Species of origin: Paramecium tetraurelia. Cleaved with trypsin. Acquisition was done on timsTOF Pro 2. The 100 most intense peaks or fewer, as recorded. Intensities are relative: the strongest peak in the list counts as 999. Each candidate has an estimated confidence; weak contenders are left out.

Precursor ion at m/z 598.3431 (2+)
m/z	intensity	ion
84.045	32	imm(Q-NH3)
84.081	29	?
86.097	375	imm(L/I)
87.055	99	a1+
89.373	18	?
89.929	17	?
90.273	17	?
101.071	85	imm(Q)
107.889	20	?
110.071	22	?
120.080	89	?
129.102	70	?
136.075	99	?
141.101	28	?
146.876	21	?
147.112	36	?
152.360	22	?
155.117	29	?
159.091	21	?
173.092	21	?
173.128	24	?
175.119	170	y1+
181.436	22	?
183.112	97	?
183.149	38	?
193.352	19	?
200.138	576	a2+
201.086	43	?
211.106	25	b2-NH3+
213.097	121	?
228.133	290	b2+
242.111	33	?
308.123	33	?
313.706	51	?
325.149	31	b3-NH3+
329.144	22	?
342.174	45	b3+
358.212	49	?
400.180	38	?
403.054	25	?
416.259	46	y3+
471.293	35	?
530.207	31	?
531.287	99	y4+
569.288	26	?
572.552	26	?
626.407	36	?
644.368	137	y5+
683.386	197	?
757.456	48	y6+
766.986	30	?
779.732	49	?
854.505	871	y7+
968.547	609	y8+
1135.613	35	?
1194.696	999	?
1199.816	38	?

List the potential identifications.
NINPLLDQLR, probability 99%